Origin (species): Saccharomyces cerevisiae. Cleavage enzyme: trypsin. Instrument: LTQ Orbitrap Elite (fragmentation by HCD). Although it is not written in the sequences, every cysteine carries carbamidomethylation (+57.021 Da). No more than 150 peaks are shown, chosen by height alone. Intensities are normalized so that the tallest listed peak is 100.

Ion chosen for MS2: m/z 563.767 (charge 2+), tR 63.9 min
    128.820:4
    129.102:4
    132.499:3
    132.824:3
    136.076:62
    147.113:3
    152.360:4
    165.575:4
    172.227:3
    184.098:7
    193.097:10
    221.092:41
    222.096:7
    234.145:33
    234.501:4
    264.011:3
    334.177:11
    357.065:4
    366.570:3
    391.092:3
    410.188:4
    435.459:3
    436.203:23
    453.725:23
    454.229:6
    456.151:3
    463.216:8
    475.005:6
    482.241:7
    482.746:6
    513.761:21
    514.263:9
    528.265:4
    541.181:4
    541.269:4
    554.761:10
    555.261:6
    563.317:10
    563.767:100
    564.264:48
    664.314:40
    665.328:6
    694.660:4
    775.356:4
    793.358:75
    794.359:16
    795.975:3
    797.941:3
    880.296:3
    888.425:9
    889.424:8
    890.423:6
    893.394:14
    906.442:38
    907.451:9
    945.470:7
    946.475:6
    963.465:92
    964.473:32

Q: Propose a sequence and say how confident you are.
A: YGLEK[Succinyl]SDSK
Estimated probability: 90%

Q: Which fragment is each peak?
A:
147.11 y1
234.15 y2
436.20 y4
664.31 y5
793.36 y6
906.44 y7
453.73 y7^2
963.47 y8
221.09 b2
334.18 b3
463.22 b4
893.39 b7
129.10 y1-18
888.43 y7-18
193.10 a2
554.76 prec-18^2
563.77 prec^2
528.27 int GLEK[Succinyl]
136.08 Imm-Y
222.10 b2+i
454.23 y7^2+i
555.26 prec-18^2+i
564.26 prec^2+i
794.36 y6+i
889.42 y7-18+i
890.42 y7-18+2i
907.45 y7+i
964.47 y8+i

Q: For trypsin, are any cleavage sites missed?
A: Zero missed sites.